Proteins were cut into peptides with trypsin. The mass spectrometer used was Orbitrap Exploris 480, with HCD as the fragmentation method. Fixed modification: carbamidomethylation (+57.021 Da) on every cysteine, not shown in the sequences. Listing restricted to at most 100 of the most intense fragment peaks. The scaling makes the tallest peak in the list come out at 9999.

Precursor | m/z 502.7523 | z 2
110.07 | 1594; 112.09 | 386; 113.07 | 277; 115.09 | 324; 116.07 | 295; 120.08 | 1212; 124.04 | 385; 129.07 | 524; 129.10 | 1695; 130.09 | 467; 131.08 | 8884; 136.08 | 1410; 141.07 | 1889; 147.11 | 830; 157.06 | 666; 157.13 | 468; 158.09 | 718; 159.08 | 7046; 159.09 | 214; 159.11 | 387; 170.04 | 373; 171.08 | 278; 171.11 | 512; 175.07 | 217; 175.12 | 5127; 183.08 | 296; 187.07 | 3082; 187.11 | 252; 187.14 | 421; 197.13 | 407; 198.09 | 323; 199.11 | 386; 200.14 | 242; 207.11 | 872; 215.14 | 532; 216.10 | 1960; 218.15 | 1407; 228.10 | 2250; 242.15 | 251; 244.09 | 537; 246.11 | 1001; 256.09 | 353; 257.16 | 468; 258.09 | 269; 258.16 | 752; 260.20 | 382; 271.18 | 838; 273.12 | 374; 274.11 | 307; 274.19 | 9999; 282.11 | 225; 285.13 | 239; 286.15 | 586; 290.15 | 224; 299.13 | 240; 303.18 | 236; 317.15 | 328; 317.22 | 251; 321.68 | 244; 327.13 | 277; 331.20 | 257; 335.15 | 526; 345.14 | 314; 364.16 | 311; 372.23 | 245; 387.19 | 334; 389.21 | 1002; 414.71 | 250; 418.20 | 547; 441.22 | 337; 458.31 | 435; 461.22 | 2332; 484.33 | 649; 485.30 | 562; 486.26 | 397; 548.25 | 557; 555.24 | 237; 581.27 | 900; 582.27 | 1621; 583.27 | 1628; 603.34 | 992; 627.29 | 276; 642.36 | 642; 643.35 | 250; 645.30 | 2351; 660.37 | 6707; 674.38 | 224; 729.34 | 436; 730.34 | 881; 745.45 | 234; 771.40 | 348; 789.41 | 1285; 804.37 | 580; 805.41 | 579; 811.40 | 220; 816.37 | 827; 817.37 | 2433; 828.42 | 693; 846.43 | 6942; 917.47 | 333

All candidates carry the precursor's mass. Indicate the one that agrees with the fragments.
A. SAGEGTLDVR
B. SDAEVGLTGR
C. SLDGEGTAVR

Answer: A
b and y ions matched to peaks: 11 for A, 3 for B and 3 for C.

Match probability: 0.99
Matched peaks: 112.09 is immonium R-NH3, 129.07 is internal AG, 131.08 is a2, 141.07 is b2-H2O, 158.09 is y1-NH3, 159.08 is b2, 175.12 is y1, 187.07 is internal GE, 187.14 is internal TL-CO, 197.13 is internal TL-H2O, 198.09 is b3-H2O, 215.14 is internal TL, 216.10 is b3, 244.09 is internal GEG, 274.19 is y2, 317.15 is a4, 321.68 is y6-H2O 2+, 327.13 is b4-H2O, 345.14 is b4, 387.19 is internal GTLD, 389.21 is y3, 603.34 is y5, 642.36 is y6-H2O, 660.37 is y6, 771.40 is y7-H2O, 789.41 is y7, 828.42 is y8-H2O, 846.43 is y8, 917.47 is y9